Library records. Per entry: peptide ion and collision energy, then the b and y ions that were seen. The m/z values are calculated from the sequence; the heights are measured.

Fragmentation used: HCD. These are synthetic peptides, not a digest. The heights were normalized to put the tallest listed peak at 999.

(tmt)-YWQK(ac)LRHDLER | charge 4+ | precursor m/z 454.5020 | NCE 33
(175.119;330) "y1"
(275.816;10) "y6^3+"
(304.162;120) "y2"
(313.510;30) "y7^3+"
(335.169;50) "y5^2+"
(370.212;40) "y8^3+"
(393.234;599) "b1"
(413.220;200) "y6^2+"
(417.246;380) "y3"
(439.242;40) "b4^2+"
(466.921;70) "b8^3+"
(469.762;729) "y7^2+"
(532.273;200) "y4"
(554.815;999) "y8^2+"
(573.835;100) "b6^2+"
(579.313;290) "b2"
(618.844;350) "y9^2+"
(642.364;20) "b7^2+"
(669.331;110) "y5"
(699.878;30) "b8^2+"
(707.371;160) "b3"
(711.884;20) "y10^2+"
(877.477;30) "b4"

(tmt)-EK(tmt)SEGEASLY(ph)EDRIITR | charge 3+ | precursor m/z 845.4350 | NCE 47
(175.119;999) "y1"
(276.167;300) "y2"
(329.722;190) "y5^2+"
(358.739;60) "b2^2+"
(359.213;500) "b1"
(387.235;90) "y6^2+"
(389.251;280) "y3"
(402.255;100) "b3^2+"
(451.756;40) "y7^2+"
(466.776;150) "b4^2+"
(495.287;130) "b5^2+"
(502.335;460) "y4"
(559.808;440) "b6^2+"
(595.327;220) "b7^2+"
(638.843;270) "b8^2+"
(658.436;120) "y5"
(695.385;60) "b9^2+"
(716.471;80) "b2"
(989.567;40) "b5"
(1118.609;60) "b6"
(1189.646;80) "b7"
(1276.678;50) "b8"

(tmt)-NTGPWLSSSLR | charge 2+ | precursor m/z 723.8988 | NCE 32
(175.119;999) "y1"
(288.203;130) "y2"
(344.213;899) "b1"
(375.235;60) "y3"
(445.261;649) "b2"
(462.267;80) "y4"
(502.282;819) "b3"
(549.299;270) "y5"
(599.335;60) "b4"
(662.383;200) "y6"
(785.414;729) "b5"
(848.462;100) "y7"
(898.498;689) "b6"
(945.515;669) "y8"
(985.530;360) "b7"
(1002.537;879) "y9"
(1072.562;330) "b8"
(1103.584;779) "y10"
(1159.594;310) "b9"
(1272.679;480) "b10"

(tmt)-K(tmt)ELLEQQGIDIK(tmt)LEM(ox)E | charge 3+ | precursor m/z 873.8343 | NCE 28
(148.060;20) "y1"
(294.218;20) "b1^2+"
(295.096;220) "y2"
(358.739;150) "b2^2+"
(415.281;170) "b3^2+"
(424.138;60) "y3"
(471.823;270) "b4^2+"
(504.286;20) "y6^2+"
(536.344;589) "b5^2+"
(537.222;100) "y4"
(561.799;30) "y7^2+"
(587.428;30) "b1"
(600.374;709) "b6^2+"
(618.341;30) "y8^2+"
(646.852;30) "y9^2+"
(664.403;999) "b7^2+"
(692.914;839) "b8^2+"
(710.881;60) "y10^2+"
(716.471;30) "b2"
(749.456;809) "b9^2+"
(774.911;30) "y11^2+"
(806.969;979) "b10^2+"
(829.555;60) "b3"
(863.511;340) "b11^2+"
(894.480;270) "y5"
(942.639;90) "b4"
(1007.564;190) "y6"
(1042.140;220) "b12^2+"
(1071.681;130) "b5"
(1098.682;100) "b13^2+"
(1122.591;340) "y7"
(1163.203;120) "b14^2+"
(1235.675;60) "y8"
(1292.697;210) "y9"
(1327.799;40) "b7"
(1384.820;20) "b8"
(1420.755;50) "y10"

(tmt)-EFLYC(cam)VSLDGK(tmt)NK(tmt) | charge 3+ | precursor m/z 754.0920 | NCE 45
(359.213;999) "b1"
(376.276;260) "y1"
(452.803;250) "y4^2+"
(490.319;210) "y2"
(506.281;859) "b2"
(510.316;20) "y5^2+"
(610.374;20) "y7^2+"
(619.365;759) "b3"
(739.924;20) "y9^2+"
(782.429;350) "b4"
(904.598;150) "y4"
(942.459;210) "b5"
(951.532;20) "y12^2+"
(1019.625;80) "y5"
(1041.528;80) "b6"
(1128.560;60) "b7"
(1132.709;40) "y6"
(1219.741;60) "y7"
(1318.809;20) "y8"
(1356.671;30) "b9"

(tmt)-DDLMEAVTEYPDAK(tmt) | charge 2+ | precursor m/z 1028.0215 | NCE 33
(345.197;150) "b1"
(376.276;250) "y1"
(447.313;999) "y2"
(460.224;529) "b2"
(562.340;30) "y3"
(573.308;250) "b3"
(659.393;689) "y4"
(676.351;60) "y10^2+"
(704.349;240) "b4"
(822.456;280) "y5"
(833.391;410) "b5"
(904.428;410) "b6"
(951.498;110) "y6"
(1003.497;340) "b7"
(1052.546;270) "y7"
(1104.544;100) "b8"
(1151.615;110) "y8"
(1222.652;100) "y9"
(1233.587;170) "b9"
(1351.694;50) "y10"
(1396.650;110) "b10"
(1482.735;40) "y11"
(1595.819;20) "y12"
(1608.730;60) "b12"

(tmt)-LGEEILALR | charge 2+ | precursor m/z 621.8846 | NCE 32
(175.119;999) "y1"
(288.203;50) "y2"
(343.254;450) "b1"
(359.240;80) "y3"
(400.276;80) "b2"
(472.324;70) "y4"
(529.318;230) "b3"
(585.408;380) "y5"
(658.361;549) "b4"
(714.451;230) "y6"
(771.445;629) "b5"
(843.493;70) "y7"
(884.529;500) "b6"
(900.515;639) "y8"
(955.566;749) "b7"
(1068.650;390) "b8"

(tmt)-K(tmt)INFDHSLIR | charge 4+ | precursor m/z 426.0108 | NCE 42
(175.119;734) "y1"
(288.203;245) "y2"
(294.218;367) "b1^2+"
(313.193;102) "y5^2+"
(350.760;347) "b2^2+"
(401.287;347) "y3"
(405.241;61) "b6^3+"
(407.781;999) "b3^2+"
(481.315;102) "b4^2+"
(488.319;897) "y4"
(538.829;979) "b5^2+"
(587.428;61) "b1"
(607.358;102) "b6^2+"
(625.378;184) "y5"
(740.405;41) "y6"

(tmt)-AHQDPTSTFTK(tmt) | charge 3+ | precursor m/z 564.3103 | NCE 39
(219.637;60) "b2^2+"
(283.666;120) "b3^2+"
(301.207;150) "b1"
(341.180;999) "b4^2+"
(376.276;290) "y1"
(389.706;90) "b5^2+"
(438.266;370) "b2"
(440.230;100) "b6^2+"
(477.323;569) "y2"
(483.746;10) "b7^2+"
(566.325;130) "b3"
(624.392;320) "y3"
(681.352;669) "b4"
(725.440;190) "y4"
(812.472;230) "y5"
(879.452;10) "b6"
(913.519;70) "y6"
(1010.572;60) "y7"

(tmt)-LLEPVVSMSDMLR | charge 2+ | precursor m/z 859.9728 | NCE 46
(175.119;390) "y1"
(288.203;40) "y2"
(343.254;999) "b1"
(419.243;310) "y3"
(456.338;230) "b2"
(534.270;30) "y4"
(585.381;290) "b3"
(621.302;20) "y5"
(682.434;70) "b4"
(752.343;20) "y6"
(781.502;130) "b5"
(839.375;40) "y7"
(880.570;30) "b6"
(938.443;30) "y8"
(967.603;10) "b7"
(1037.512;10) "y9"
(1134.565;100) "y10"
(1376.691;20) "y12"

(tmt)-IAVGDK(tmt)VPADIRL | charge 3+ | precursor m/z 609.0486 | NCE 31
(288.203;90) "y2"
(343.254;30) "b1"
(401.287;699) "y3"
(414.291;20) "b2"
(513.360;20) "b3"
(521.837;40) "b6^2+"
(570.869;110) "y8^2+"
(571.371;410) "b7^2+"
(655.416;10) "b9^2+"
(656.893;10) "y10^2+"
(684.404;30) "y6"
(685.408;70) "b5"
(712.929;999) "b10^2+"
(741.946;30) "y12^2+"
(769.471;10) "b11^2+"

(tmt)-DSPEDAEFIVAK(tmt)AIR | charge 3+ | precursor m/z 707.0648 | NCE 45
(175.119;509) "y1"
(288.203;60) "y2"
(345.197;669) "b1"
(359.240;120) "y3"
(394.271;60) "y5^2+"
(432.229;440) "b2"
(443.805;50) "y6^2+"
(500.347;150) "y7^2+"
(573.882;170) "y8^2+"
(658.325;240) "b4"
(673.922;180) "y10^2+"
(716.498;80) "y4"
(773.352;999) "b5"
(787.535;280) "y5"
(844.389;330) "b6"
(886.604;330) "y6"
(973.431;629) "b7"
(999.688;190) "y7"
(1120.500;200) "b8"
(1146.756;140) "y8"
(1233.584;80) "b9"
(1275.799;80) "y9"
(1346.836;60) "y10"

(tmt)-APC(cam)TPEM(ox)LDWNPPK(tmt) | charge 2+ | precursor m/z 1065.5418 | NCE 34
(301.207;330) "b1"
(376.276;370) "y1"
(398.260;10) "b2"
(473.328;170) "y2"
(558.291;60) "b3"
(570.381;999) "y3"
(659.338;180) "b4"
(684.424;110) "y4"
(870.503;100) "y5"
(885.434;60) "b6"
(915.442;20) "y13^2+"
(985.530;30) "y6"
(1032.469;10) "b7"
(1098.615;10) "y7"
(1145.553;10) "b8"
(1260.580;40) "b9"
(1560.702;20) "b11"

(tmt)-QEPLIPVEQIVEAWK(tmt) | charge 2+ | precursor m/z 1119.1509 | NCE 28
(358.229;140) "b1"
(376.276;160) "y1"
(487.271;659) "b2"
(562.355;160) "y2"
(584.324;10) "b3"
(633.392;170) "y3"
(697.408;170) "b4"
(714.408;30) "y10^2+"
(762.435;80) "y4"
(810.492;999) "b5"
(861.503;60) "y5"
(876.019;40) "y13^2+"
(940.540;20) "y14^2+"
(974.587;20) "y6"
(1102.646;50) "y7"
(1135.656;40) "b8"
(1231.688;30) "y8"
(1263.715;20) "b9"
(1376.799;20) "b10"
(1427.810;360) "y10"
(1475.867;20) "b11"
(1540.894;10) "y11"
(1604.910;20) "b12"
(1675.947;20) "b13"
(1751.031;60) "y13"